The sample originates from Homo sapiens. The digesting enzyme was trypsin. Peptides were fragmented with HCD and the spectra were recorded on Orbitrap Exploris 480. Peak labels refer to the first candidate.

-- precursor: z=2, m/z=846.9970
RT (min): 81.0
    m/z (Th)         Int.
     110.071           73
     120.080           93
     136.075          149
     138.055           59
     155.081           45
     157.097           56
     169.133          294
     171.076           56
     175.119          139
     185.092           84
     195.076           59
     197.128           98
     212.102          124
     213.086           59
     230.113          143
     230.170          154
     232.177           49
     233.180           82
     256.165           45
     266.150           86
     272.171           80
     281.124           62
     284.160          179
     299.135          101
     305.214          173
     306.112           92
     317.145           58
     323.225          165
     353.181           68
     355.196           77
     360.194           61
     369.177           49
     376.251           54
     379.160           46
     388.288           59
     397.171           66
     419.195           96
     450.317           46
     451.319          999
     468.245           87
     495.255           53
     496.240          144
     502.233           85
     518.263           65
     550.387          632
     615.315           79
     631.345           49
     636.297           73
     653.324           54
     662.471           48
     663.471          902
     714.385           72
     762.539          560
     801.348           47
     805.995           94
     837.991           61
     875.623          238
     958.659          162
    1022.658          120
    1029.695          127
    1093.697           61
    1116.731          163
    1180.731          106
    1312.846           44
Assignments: y1 = 451.319; y2 = 550.387; y3 = 663.471; y4 = 762.539; y5 = 875.623; y6 = 1022.658; y7 = 1093.697; y8 = 1180.731; b2 = 230.113; b3 = 317.145; y6-CH4SO = 958.659; y7-CH4SO = 1029.695; y8-CH4SO = 1116.731; y10-CH4SO = 1312.846; b2-H2O = 212.102; b2-NH3 = 213.086; b3-H2O = 299.135; b4-NH3 = 397.171; b5-H2O = 495.255; b5-NH3 = 496.240; b7-H2O = 653.324; b8-NH3 = 801.348; prec-H2O 2+ = 837.991; internal SP-CO = 157.097; internal PV-CO = 169.133; internal SP = 185.092; internal PV = 197.128; internal SPV-H2O = 266.150; internal SPV = 284.160; internal SAM(+15.99) = 306.112; internal PVSA = 355.196; internal M(+15.99)LV = 360.194; internal SAM(+15.99)L = 419.195; internal PVSAM(+15.99) = 502.233; internal PVSAM(+15.99)L = 615.315; whole tag = 305.214
Interpretation: QTSPVSAM(+15.99)LVLVK(+304.21) - very strong
Formula: C69[13C]7H134N16[15N]2O22S | Mass error: -1.3 ppm | Source protein: EGF-containing fibulin-like extracellular matrix protein 1 (EFEMP1, Q12805) | Location: 441-453 | Protein's organism: Homo sapiens | Stretches of unproven order: Q1-T2, P4-V5